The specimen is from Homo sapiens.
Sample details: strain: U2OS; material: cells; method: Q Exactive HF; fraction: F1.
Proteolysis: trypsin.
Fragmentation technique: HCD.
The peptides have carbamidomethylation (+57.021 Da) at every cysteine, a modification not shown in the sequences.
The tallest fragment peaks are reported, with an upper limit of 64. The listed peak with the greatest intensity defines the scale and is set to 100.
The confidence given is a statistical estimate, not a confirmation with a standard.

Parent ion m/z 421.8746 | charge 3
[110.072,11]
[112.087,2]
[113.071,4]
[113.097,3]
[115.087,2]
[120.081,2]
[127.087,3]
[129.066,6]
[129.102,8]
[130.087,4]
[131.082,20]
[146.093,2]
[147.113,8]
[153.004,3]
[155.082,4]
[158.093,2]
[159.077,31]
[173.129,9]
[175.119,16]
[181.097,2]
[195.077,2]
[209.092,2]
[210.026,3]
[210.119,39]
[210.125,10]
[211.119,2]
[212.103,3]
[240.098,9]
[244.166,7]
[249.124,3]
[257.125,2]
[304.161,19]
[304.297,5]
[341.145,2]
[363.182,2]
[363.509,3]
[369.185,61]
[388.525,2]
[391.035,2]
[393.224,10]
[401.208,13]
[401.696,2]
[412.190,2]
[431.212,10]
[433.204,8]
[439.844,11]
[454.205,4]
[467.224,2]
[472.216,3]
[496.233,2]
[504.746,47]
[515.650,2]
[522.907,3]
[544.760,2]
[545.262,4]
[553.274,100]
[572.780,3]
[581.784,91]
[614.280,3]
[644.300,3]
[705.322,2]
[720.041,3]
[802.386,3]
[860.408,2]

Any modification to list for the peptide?
Negative.

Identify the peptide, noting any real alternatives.
TGPFRGSQEER, confident, 99%

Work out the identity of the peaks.
112.087 = imm R-NH3; 120.081 = imm F; 127.087 = int GP-CO; 131.082 = a2; 155.082 = int GP; 158.093 = y1-NH3; 159.077 = b2; 175.119 = y1; 304.161 = y2; 369.185 = y9 3+; 431.212 = y7 2+; 433.204 = y3; 472.216 = b9-NH3 2+; 496.233 = y8-NH3 2+; 504.746 = y8 2+; 544.760 = y9-NH3 2+; 553.274 = y9 2+; 572.780 = y10-H2O 2+; 581.784 = y10 2+; 705.322 = y6